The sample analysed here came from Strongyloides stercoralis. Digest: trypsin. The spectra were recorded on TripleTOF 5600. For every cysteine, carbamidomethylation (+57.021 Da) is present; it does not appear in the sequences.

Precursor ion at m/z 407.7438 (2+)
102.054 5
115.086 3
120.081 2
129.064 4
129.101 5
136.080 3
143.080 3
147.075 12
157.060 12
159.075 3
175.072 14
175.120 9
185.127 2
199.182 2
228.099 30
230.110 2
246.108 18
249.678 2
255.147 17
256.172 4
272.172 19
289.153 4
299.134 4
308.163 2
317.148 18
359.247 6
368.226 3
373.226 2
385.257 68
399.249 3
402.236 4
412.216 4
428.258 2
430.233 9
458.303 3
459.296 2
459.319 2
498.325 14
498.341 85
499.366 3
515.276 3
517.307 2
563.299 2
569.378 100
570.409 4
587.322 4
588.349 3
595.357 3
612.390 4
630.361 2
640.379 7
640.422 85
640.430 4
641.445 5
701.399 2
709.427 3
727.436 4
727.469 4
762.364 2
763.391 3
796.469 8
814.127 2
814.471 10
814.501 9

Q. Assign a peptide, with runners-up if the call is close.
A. SSAAILPR - high, 99%

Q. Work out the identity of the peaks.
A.
y1	175.120
y2	272.172
y3	385.257
y4	498.341
y4^2+	249.678
y5	569.378
y6	640.422
y7	727.436
b2	175.072
b3	246.108
b4	317.148
b5	430.233
b7	640.379
y2-NH3	255.147
y3-NH3	368.226
y7-H2O	709.427
b2-H2O	157.060
b3-H2O	228.099
b4-H2O	299.134
b5-H2O	412.216
a2	147.075
a4	289.153
a5	402.236
internal AA-CO	115.086
internal AA	143.080
internal SA	159.075
internal AI	185.127